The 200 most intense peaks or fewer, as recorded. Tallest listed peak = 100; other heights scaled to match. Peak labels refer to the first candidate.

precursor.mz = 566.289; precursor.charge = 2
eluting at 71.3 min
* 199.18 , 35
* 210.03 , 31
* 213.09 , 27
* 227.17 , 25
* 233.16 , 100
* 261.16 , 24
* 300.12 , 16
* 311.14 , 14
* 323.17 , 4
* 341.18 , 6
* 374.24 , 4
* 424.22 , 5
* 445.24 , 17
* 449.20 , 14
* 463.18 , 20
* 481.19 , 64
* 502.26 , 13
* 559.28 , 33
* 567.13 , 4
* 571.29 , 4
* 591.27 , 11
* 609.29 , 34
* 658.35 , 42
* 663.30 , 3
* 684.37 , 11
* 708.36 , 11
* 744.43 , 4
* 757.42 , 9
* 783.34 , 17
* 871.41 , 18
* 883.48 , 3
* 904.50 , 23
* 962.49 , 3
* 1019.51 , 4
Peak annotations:
481.19	y4
609.29	y5
708.36	y6
871.41	y7
261.16	b2
424.22	b3
463.18	y4-H2O
591.27	y5-H2O
233.16	a2
213.09	int(PD)
300.12	int(PDS)
311.14	int(FY)
341.18	int(KPD)
Leading candidate: LFYVKPDSY
How sure: secure
Modified residues: none; Intensity explained: 54%; Bond coverage: 4 of 8; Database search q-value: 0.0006; Observed mass: 1130.563 Da; Cleavage: one end was not made by the enzyme; Order not fixed by the main ion series: L1-F2, P6-Y9

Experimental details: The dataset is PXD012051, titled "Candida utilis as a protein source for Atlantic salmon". Sample species: Salmo salar. Recorded for this sample: material: blood plasma. The proteins were cleaved with trypsin. Mass spectrometer: Q Exactive.